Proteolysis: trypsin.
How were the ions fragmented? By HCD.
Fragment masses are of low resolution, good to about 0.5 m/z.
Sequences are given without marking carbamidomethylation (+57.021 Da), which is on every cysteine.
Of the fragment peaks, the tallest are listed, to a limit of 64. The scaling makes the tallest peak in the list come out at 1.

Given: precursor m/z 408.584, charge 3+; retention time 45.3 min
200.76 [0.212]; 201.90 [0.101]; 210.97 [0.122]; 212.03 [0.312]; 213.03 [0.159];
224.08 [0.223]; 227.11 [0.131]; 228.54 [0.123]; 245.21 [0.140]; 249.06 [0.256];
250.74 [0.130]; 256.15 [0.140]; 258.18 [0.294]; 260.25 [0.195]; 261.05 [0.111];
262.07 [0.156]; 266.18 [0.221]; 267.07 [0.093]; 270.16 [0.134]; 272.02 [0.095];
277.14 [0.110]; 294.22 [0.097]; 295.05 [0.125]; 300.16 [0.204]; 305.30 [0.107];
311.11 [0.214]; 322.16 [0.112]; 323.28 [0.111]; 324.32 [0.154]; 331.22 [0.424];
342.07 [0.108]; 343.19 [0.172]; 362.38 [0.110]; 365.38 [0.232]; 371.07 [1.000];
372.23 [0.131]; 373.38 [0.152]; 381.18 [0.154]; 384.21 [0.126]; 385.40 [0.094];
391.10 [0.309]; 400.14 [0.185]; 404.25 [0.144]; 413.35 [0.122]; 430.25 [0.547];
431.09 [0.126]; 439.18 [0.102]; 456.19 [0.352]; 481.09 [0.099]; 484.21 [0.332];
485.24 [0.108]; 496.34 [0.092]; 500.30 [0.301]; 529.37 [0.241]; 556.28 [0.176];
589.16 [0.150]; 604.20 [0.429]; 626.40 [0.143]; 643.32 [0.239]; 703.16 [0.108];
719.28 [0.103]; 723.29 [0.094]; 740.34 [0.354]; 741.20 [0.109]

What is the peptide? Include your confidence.
LAADIPNVVAIK, very high, 99%

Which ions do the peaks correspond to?
b3 (256.15), y6²⁺ (322.16), y3 (331.22), b4 or y7²⁺ (371.07), y4 (430.25), y4 iso1 (431.09), b5 (484.21), b5 iso1 (485.24), y5 (529.37), y6 (643.32), y7 (740.34), y7 iso1 (741.20)

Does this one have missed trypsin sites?
Missed sites: 0.

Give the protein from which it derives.
4-hydroxy-tetrahydrodipicolinate synthase (dapA, Q04796), residues 152 to 163.